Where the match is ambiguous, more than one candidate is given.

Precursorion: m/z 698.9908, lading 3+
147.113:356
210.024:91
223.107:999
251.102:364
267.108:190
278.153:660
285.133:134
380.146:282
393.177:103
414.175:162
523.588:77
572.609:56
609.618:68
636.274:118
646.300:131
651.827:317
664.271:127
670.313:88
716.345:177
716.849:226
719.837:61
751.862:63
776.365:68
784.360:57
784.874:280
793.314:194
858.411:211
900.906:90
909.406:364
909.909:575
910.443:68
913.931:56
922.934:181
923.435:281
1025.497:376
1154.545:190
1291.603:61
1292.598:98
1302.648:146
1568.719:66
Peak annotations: {"y1+ +K": 147.113, "y2+ +M": 278.153, "y3+ +D": 393.177, "y11+": 1302.648, "y11++": 651.827, "y12++ +E": 716.345, "y13++ +H": 784.874, "y14++ +F": 858.411, "y14+++": 572.609, "y15++ +E": 922.934, "b2+ +SY": 251.102, "b3+ +E": 380.146, "b5+ +FH": 664.271, "b6+ +E": 793.314, "b12++": 751.862, "b15++ +AED": 909.406, "y13-NH3++": 776.365, "y15-H2O++": 913.931, "b15-NH3++": 900.906, "a2+": 223.107, "a5+": 636.274, "internal-HE": 267.108, "internal-FH": 285.133, "internal-EFH": 414.175, "y12++ M+1": 716.849, "b15++ M+1": 909.909, "y15++ M+1": 923.435}
Candidate: SYEFHEPLRTQNAEDMK
Probability: 0.99
Runners-up: none found
Modifications: none
Matched intensity: 83%
Backbone bonds with an ion: 9 of 16
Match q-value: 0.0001
Stretches of unproven order: S1-Y2, P7-N12, A13-E14

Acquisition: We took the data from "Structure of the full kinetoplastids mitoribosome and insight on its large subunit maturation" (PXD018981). Organisms in this study: Leishmania tarentolae and Trypanosoma cruzi cruzi. Digest: trypsin. Run on Q Exactive.